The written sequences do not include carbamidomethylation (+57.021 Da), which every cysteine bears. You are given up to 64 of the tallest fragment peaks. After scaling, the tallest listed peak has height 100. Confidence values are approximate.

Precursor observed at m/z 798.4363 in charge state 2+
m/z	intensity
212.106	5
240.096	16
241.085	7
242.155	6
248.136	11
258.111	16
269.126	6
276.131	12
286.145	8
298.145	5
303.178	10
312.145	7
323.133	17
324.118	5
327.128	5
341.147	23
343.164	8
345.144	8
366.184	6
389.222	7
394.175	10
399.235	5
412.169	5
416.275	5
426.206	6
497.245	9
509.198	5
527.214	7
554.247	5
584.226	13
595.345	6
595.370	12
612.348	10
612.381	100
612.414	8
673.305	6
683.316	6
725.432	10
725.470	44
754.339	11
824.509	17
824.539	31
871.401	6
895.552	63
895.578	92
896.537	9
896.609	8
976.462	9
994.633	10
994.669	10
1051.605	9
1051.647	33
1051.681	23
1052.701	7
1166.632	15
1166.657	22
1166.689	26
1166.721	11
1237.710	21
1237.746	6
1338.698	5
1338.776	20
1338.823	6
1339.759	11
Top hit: EQTADGVAVIPVLQR - 99%
Modifications: none | Molecular formula: C69H118N20O23 | Calculated monoisotopic mass: 1594.8679 Da | Intensity explained: 55% | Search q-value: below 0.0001 | Protein match: ADP-sugar pyrophosphatase (NUDT5, Q9UKK9) | Residues: 56-70 | Protein's organism: Homo sapiens | Measured neutral mass: 1594.858 Da | Order taken from the database: E1-Q2, P11-L13, Q14-R15
Fragment ions:
  240.10 b2-H2O
  241.09 b2-NH3
  258.11 b2
  303.18 y2
  341.15 b3-H2O
  343.16 internal ADGV
  345.14 internal TADG
  399.24 y3-NH3
  527.21 b5-H2O
  584.23 b6-H2O
  595.35 y5-NH3
  612.38 y5
  725.47 y6
  754.34 b8-H2O
  824.54 y7
  871.40 b9
  895.58 y8
  994.63 y9
  1051.65 y10
  1166.69 y11
  1237.71 y12
  1338.78 y13

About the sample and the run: Organism(s): Homo sapiens. Tryptic peptides from 4 µg cell lysate, injected onto 2 m monolithic silica C18 capillary column (100 µm i.d.), 8 h gradient at 500 nL/min, TripleTOF 5600. The sample: material: induced pluripotent stem cells; strain: 32R1-P32. Peptides were produced with trypsin as the protease. Data acquired on TripleTOF 5600.